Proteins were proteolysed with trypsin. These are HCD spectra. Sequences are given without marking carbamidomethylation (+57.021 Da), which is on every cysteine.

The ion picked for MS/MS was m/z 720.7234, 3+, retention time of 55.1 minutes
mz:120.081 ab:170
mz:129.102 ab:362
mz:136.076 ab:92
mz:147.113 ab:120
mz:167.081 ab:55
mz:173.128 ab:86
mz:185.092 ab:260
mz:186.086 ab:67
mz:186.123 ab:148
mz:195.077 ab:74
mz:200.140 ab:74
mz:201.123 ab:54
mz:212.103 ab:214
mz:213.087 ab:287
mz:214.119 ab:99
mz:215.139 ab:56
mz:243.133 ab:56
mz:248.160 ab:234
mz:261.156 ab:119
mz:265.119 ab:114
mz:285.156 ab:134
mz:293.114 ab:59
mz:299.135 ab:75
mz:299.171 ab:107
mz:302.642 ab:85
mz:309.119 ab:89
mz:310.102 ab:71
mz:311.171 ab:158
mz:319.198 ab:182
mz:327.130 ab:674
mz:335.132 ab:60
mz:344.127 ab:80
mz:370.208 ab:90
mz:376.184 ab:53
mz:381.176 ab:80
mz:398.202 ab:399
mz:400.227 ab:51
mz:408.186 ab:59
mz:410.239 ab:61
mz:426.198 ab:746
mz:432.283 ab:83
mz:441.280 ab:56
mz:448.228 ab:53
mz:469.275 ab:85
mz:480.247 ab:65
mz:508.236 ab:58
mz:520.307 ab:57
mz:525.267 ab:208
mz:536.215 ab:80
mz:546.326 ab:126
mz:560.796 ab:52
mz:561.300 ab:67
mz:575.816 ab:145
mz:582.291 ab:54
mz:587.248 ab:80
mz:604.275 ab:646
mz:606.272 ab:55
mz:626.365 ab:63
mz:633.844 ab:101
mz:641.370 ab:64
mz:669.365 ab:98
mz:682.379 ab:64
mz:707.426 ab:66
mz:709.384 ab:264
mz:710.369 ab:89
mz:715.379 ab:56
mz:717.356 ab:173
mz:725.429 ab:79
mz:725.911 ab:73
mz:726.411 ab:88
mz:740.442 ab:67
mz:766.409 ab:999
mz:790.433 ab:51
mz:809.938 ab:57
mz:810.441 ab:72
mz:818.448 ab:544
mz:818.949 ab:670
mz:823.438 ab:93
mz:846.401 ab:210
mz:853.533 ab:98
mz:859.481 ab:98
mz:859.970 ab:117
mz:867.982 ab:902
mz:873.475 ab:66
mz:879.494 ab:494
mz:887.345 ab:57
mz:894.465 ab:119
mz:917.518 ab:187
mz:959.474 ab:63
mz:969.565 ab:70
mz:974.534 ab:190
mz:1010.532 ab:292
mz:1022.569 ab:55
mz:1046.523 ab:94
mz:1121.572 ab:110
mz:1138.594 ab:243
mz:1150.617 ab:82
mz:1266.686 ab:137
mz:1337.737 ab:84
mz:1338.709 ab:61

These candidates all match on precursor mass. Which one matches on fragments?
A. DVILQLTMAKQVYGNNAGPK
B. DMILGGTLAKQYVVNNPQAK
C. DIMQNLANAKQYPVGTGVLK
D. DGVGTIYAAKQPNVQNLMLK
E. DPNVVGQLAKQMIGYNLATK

Option E. Matches among the b and y ions: 1 for A, 1 for B, 1 for C, 1 for D and 29 for E.

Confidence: 0.99
Explained peaks: 129.10 y(1)-H2O; 136.08 immonium Y; 147.11 y(1); 185.09 a(2); 186.09 int. GQ; 186.12 int. NV-CO; 195.08 b(2)-H2O; 200.14 int. AK; 212.10 int. PN; 213.09 b(2); 214.12 int. NV; 248.16 y(2); 285.16 int. VGQ; 299.14 a(3); 299.17 int. GQL; 309.12 b(3)-H2O; 310.10 b(3)-NH3; 311.17 int. PNV; 319.20 y(3); 327.13 b(3); 335.13 int. GYN; 370.21 int. NVVG; 398.20 a(4); 408.19 b(4)-H2O; 410.24 int. PNVV; 426.20 b(4); 432.28 y(4); 441.28 int. QLAK; 508.24 b(5)-NH3; 525.27 b(5); 546.33 y(5); 560.80 y(10)-H2O++; 561.30 y(10)-H2O++ M+1; 575.82 b(11)++; 582.29 b(6); 633.84 y(11)++; 669.37 y(12)++; 682.38 y(19)+++; 709.38 y(6); 725.91 y(13)++; 726.41 y(13)++ M+1; 766.41 y(7); 809.94 y(15)-NH3++; 810.44 y(15)-NH3++ M+1; 818.45 y(15)++; 818.95 y(15)++ M+1; 823.44 b(8); 867.98 y(16)++; 879.49 y(8); 894.47 b(9); 917.52 y(17)++; 974.53 y(18)++; 1010.53 y(9); 1022.57 b(10); 1121.57 y(10)-NH3; 1138.59 y(10); 1150.62 b(11); 1266.69 y(11); 1337.74 y(12)